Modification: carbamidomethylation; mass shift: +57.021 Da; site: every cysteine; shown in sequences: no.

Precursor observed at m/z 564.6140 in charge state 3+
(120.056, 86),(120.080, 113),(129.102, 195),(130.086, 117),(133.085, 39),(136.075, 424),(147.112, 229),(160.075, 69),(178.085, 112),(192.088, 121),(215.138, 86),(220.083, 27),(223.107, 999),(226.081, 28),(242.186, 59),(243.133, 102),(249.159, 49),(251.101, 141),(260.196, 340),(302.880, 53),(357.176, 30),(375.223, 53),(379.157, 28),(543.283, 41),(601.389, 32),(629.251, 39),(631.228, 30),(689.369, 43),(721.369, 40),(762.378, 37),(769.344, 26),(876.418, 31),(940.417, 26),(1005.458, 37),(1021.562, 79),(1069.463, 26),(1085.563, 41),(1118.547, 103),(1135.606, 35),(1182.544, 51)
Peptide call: SYLENPAFM[Oxidation]LLDLK with a sodium ion in place of a proton (+21.982 Da); the site is not settled - 40%; alternatively something unlisted - 60%
Observed mass: 1690.820 Da
Fragment assignments: imm F = 120.080, y1-H2O = 129.102, y1-NH3 = 130.086, imm Y = 136.075, y1 = 147.112, int. LE-CO = 215.138, a2 = 223.107, y2-H2O = 242.186, int. LE = 243.133, b2 = 251.101, y2 = 260.196, int. LEN = 357.176, y9^2 = 543.283, y12-CH4SO^2 = 689.369, y12^2 = 721.369, b9-CH4SO = 1005.458, y9-CH4SO = 1021.562, b9 = 1069.463, y9 = 1085.563, b10-CH4SO = 1118.547, y10-CH4SO = 1135.606, b10 = 1182.544

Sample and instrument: The sample was obtained from Mus musculus. Conditions of this sample: genotype: wild type; treatment: anti-DBT antibody pull-down. Digest: trypsin. Peptides were fragmented with HCD and the spectra were recorded on Q Exactive.